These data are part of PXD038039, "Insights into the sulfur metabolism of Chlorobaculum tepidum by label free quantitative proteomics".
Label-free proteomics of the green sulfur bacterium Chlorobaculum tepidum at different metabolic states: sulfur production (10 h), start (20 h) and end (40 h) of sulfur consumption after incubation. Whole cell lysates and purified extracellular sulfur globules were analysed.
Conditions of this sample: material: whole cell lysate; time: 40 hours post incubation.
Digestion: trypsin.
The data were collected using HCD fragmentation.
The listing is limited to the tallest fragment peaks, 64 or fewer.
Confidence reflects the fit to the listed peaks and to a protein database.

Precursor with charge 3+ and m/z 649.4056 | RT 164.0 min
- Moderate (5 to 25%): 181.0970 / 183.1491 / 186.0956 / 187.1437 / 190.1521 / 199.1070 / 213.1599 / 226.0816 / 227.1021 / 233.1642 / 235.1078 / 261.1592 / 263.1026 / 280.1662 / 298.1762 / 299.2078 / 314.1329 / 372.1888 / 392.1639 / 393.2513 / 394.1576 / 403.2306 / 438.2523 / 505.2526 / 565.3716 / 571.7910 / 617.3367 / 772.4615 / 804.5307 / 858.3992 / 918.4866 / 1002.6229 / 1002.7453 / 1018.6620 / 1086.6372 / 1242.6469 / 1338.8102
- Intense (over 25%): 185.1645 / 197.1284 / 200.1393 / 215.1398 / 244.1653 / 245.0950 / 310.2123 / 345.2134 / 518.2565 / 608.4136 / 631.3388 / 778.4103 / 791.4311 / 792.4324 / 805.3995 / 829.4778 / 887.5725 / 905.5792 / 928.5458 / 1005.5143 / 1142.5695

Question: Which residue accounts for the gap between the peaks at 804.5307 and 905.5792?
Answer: They sit 101.0485 apart, and that matches threonine (T) (residue mass 101.0477).

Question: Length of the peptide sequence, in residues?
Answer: It has 19 residues.

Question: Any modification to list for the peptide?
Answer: No.

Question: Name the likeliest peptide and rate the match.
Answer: AKVPVLPVTIVGSNLITPK
Estimated probability: 99%

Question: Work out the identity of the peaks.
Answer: [(200.1393, "b2"), (244.1653, "y2"), (280.1662, "int PVT-H2O"), (298.1762, "int PVT"), (299.2078, "b3"), (310.2123, "int PVL"), (345.2134, "y3"), (372.1888, "int GSNL"), (608.4136, "b6"), (772.4615, "y7"), (804.5307, "b8"), (829.4778, "y8"), (887.5725, "b9-H2O"), (905.5792, "b9"), (928.5458, "y9"), (1018.6620, "b10"), (1338.8102, "y13")]

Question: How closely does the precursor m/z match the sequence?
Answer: Calculation gives m/z 649.4065, hence an error of -1.3 ppm.

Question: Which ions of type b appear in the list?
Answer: b2, b3, b6, b8, b9 and b10.